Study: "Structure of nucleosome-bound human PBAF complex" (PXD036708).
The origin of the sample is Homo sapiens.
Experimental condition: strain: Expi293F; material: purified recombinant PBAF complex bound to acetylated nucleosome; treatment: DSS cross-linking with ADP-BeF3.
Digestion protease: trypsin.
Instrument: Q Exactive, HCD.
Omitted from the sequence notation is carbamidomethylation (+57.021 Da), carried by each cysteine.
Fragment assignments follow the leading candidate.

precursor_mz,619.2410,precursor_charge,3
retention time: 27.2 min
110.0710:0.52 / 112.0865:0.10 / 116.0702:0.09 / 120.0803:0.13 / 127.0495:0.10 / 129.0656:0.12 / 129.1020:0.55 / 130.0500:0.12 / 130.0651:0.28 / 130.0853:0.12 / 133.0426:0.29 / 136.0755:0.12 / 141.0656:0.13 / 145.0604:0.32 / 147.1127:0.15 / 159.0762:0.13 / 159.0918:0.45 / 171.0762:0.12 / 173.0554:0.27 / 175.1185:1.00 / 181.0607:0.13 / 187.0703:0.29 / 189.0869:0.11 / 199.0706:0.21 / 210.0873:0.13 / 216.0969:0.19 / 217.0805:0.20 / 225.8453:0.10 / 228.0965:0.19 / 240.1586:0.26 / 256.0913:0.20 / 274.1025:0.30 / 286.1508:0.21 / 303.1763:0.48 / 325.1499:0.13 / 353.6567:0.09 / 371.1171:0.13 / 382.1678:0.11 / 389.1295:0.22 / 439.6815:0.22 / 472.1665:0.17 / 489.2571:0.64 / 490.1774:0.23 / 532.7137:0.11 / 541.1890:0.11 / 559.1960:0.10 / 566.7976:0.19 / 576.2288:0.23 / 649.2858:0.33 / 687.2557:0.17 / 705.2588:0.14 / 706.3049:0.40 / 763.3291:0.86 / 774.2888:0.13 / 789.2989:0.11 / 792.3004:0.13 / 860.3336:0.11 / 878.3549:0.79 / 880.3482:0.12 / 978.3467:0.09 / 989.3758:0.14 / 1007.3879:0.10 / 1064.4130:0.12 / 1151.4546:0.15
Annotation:
ion	m/z
y1	175.12
y2	303.18
y3	489.26
y4	649.29
y4^2+	325.15
y5	706.30
y5^2+	353.66
y6	763.33
y6^2+	382.17
y7	878.35
y7^2+	439.68
y8	1007.39
y9	1064.41
y9^2+	532.71
y10	1151.45
y10^2+	576.23
b2	173.06
b3	274.10
b4	389.13
b5	490.18
b8	792.30
y2-17	286.15
b3-18	256.09
b4-18	371.12
b5-18	472.17
b6-18	559.20
b7-18	687.26
b8-18	774.29
a2	145.06
GT-18 internal	141.07
GT internal	159.08
TS-18 internal	171.08
GE internal	187.07
TS internal	189.09
TD-18 internal	199.07
SQ internal	216.10
TD internal	217.08
imm R-17	112.09
imm C(cam)	133.04
imm W	159.09
Call: DGTDTSQSGEDGGCWQR
ID confidence: very strong
Modified residues: only the fixed ones; Elemental formula: C71H106N24O33S; Intensity explained: 72%; Cleavages seen: 14 of 16; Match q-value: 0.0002; Source protein: Bromodomain-containing protein 7 (BRD7, Q9NPI1); Position in protein: 258-274; Measured neutral mass: 1854.701 Da